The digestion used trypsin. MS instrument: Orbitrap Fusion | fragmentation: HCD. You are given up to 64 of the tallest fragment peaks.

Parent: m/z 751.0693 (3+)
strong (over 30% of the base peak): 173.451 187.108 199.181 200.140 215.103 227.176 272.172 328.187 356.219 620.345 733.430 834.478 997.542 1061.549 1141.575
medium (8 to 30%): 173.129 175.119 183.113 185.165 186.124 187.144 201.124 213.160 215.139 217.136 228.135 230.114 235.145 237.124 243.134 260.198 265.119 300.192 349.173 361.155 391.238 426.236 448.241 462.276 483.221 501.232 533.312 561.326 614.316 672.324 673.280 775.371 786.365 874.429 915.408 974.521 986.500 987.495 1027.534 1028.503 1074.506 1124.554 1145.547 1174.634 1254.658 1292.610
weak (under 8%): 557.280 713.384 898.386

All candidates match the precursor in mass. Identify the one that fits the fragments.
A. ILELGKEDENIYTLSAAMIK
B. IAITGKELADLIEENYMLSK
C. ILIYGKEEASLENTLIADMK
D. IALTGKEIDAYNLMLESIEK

ILELGKEDENIYTLSAAMIK (A). In terms of matched b and y ions, the counts are 13 for A, 0 for B, 1 for C and 0 for D.

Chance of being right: 99%
Peaks accounted for:
199.181 a2
227.176 b2
834.478 y8
997.542 y9
1141.575 b10
620.345 y6
733.430 y7
356.219 b3
260.198 y2
391.238 y3
462.276 y4
1027.534 b9
533.312 y5
361.155 int. SAAM
987.495 b18-H2O 2+
1254.658 b11
230.114 int. SAA
1124.554 b10-NH3
Further peaks fit a co-eluting peptide: DVLLSGGDALLVSDK, charge 2, m/z 751.41; its peaks: b2 215.103, b3 328.187, y3 349.173, y4 448.241, y5 561.326, y10 974.521, y11 1061.549, y12 1174.634